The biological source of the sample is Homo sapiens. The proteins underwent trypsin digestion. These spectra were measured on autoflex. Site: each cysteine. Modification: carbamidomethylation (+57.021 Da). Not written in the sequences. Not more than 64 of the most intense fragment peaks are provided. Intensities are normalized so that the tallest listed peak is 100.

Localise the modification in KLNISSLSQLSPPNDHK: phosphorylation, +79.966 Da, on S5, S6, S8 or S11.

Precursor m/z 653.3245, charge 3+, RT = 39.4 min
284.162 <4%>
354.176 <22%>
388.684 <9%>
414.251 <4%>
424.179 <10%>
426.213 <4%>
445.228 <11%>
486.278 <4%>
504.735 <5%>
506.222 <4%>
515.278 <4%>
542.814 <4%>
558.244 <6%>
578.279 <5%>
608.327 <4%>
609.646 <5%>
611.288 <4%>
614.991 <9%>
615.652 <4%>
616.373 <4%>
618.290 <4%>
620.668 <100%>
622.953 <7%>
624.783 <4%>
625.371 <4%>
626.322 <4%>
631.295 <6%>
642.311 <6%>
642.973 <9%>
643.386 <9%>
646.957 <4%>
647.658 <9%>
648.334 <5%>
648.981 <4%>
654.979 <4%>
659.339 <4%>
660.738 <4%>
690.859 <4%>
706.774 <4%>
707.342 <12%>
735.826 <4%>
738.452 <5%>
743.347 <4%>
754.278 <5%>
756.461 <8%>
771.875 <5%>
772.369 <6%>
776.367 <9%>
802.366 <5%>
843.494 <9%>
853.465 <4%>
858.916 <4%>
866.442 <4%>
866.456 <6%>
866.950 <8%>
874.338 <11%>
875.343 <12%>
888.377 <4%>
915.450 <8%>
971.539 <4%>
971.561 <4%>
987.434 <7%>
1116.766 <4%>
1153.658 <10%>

So it is S11: KLNISSLSQLS[Phospho]PPNDHK. Localization to S11 is in line with b8+ at 843.494, y7+ at 874.338 and y8+ at 987.434; localization to S8 is not. S11, not S6, is consistent with b6+ at 643.386, b8+ at 843.494 and y7+ at 874.338. Fits S11, not S5: b6+ at 643.386, b8+ at 843.494 and y7+ at 874.338.

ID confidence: 99%
Annotated peaks: y6++ 354.176, y7-H3PO4++ 388.684, y8-H3PO4++ 445.228, b9++ 486.278, b10++ 542.814, y9++ 558.244, precursor-H3PO4+++ 620.668, b6-H2O+ 625.371, b11++ 626.322, b6+ 643.386, precursor-NH3+++ 647.658, y6+ 707.342, b7-H2O+ 738.452, b7+ 756.461, b14-NH3++ 771.875, y7-H3PO4+ 776.367, b8+ 843.494, y15++ 858.916, y16-H3PO4++ 866.456, y16-H3PO4++ 13C 866.950, y7+ 874.338, y7+ 13C 875.343, y16++ 915.450, b9+ 971.561, y8+ 987.434, b11-H3PO4+ 1153.658